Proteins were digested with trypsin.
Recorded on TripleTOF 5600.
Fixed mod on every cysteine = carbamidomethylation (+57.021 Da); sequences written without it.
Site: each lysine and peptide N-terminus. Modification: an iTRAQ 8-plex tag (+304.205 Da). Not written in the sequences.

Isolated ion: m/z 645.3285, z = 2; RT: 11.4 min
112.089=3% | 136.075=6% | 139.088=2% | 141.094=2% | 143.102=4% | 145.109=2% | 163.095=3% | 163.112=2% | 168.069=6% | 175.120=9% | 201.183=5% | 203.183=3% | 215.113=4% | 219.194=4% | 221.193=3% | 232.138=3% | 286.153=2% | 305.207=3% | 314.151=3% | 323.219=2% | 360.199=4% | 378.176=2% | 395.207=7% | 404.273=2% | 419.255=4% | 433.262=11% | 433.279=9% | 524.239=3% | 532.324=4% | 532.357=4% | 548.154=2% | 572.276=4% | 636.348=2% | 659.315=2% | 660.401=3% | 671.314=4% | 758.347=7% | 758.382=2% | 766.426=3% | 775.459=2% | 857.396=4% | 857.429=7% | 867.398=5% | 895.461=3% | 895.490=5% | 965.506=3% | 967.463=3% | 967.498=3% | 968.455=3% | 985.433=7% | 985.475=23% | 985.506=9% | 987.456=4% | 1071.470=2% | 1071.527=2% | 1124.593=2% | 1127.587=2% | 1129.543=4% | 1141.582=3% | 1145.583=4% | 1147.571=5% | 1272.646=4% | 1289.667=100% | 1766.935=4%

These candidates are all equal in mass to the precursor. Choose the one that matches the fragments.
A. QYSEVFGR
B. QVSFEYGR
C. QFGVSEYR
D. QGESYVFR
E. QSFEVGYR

Answer: B

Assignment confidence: almost certain
Explained peaks: {"imm R-NH3": 112.089, "imm Y": 136.075, "y(1)": 175.120, "y(2)-NH3": 215.113, "y(2)": 232.138, "y(3)-NH3": 378.176, "y(3)": 395.207, "b(1)": 433.279, "y(4)": 524.239, "b(2)": 532.324, "prec-H2O++": 636.348, "y(5)": 671.314, "y(6)": 758.347, "b(4)": 766.426, "y(7)": 857.429, "b(5)": 895.490, "prec": 1289.667}